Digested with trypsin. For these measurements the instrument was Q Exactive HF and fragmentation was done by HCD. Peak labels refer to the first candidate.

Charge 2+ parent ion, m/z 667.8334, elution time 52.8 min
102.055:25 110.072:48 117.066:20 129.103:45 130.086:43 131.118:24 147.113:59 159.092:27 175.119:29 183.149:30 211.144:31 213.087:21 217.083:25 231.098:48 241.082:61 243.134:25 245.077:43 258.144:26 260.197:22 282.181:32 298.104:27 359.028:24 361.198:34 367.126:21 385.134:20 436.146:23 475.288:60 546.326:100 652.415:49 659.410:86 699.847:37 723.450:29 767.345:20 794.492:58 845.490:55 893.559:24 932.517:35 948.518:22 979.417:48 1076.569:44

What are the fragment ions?
y1 (147.113), y2 (260.197), y4 (475.288), y5 (546.326), y6 (659.410), y7 (845.490), y8 (932.517), y10 (1076.569), y1-H2O (129.103), y1-NH3 (130.086), b2-H2O (241.082), b3-H2O (298.104), b4-H2O (385.134), a1 (102.055), a2 (231.098), imm(W) (159.092)

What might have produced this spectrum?
EEGSSWLASQIK [99%]

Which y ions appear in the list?
y1, y2, y4, y5, y6, y7, y8 and y10.

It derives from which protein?
Aspartyl beta-hydroxylase, isoform H (Asph, A0A0B4K7C1), residues 356 to 367.